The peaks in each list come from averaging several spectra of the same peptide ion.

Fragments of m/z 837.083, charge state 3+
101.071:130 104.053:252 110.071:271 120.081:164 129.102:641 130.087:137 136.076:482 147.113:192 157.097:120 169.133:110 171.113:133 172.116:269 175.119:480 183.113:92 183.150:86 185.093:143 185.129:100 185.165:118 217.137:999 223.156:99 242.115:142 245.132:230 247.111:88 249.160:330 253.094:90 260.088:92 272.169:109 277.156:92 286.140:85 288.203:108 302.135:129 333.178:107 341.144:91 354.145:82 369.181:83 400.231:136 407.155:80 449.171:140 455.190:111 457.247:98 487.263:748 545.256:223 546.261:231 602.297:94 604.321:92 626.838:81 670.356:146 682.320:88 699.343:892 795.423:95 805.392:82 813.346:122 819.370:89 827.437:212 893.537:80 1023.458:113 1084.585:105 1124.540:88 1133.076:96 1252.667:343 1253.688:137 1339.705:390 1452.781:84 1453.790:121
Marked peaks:
| m/z | ion |
|---|---|
| 175.119 | y1 +R |
| 400.231 | y4 +PAG |
| 487.263 | y5 +S |
| 602.297 | y6 +D |
| 699.343 | y7 +P |
| 827.437 | y8 +K |
| 1084.585 | y11 +GSI |
| 1252.667 | y13 +PA |
| 626.838 | y13 2+ |
| 1339.705 | y14 +S |
| 670.356 | y14 2+ |
| 1452.781 | y15 +I |
| 795.423 | y16 2+ +H |
| 1133.076 | y23 2+ |
| 245.132 | b2 +ML |
| 682.320 | y7-NH3 |
| 1124.540 | y23-NH3 2+ |
| 217.137 | a2 |
| 157.097 | int(SP-CO) |
| 171.113 | int(LG) |
| 185.093 | int(SP) |
| 253.094 | int(DH) |
| 260.088 | int(GDS) |
| 286.140 | int(LGD) |
| 302.135 | int(DSV) |
| 354.145 | int(TDH) |
| 455.190 | int(TTDH) |
| 104.053 | imm. M |
| 110.071 | imm. H |
| 1253.688 | y13 13C |
| 1453.790 | y15 13C |
Rank 1: MLGDSVTTDHISPAGSIKPDSPAGR
Confidence: 99%
Next best: n/a
PTMs: none
Calculated monoisotopic mass: 2508.2279 Da
Intensity explained: 58%
Bonds covered: 12 of 24
From protein: Aconitate hydratase A (acnA, P25516)
Protein positions: 667-691
Taxon: Escherichia coli
Order taken from the database: M1-L2, G3-D9, P13-A14, G15-I17, P22-G24

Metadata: Source species: Escherichia coli. Fragmentation by HCD.